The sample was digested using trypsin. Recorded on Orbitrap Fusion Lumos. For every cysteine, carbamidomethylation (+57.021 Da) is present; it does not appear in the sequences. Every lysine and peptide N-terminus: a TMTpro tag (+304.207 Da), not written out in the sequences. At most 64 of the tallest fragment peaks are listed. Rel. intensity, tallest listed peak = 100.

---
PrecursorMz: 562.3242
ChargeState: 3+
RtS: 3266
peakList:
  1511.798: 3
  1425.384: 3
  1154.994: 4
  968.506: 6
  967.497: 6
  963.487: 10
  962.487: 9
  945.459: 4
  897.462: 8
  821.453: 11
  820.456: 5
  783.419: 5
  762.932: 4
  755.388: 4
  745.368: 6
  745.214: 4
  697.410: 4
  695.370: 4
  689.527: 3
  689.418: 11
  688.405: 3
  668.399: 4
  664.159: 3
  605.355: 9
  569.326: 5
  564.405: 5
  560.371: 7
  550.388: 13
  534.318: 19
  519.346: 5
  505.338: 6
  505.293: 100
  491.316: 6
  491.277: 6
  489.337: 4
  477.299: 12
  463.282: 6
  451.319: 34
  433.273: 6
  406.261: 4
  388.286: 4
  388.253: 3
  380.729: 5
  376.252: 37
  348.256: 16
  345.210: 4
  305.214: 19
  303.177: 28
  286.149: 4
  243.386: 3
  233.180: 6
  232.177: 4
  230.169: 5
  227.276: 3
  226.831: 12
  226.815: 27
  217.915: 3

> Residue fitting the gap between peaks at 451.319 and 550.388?
The separation is 99.069, consistent with valine (V) at residue mass 99.068.

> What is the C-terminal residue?
Lysine, written K.

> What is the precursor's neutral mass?
Neutral mass: 1683.951 Da; formula: (m/z − 1.00728) × 3.

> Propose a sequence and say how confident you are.
ALAEAGCSAVK - secure

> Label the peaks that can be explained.
mz,ion
305.214,intact tag
348.256,a1
376.252,b1
451.319,y1
489.337,b2
550.388,y2
560.371,b3
689.418,b4

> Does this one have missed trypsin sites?
No, none.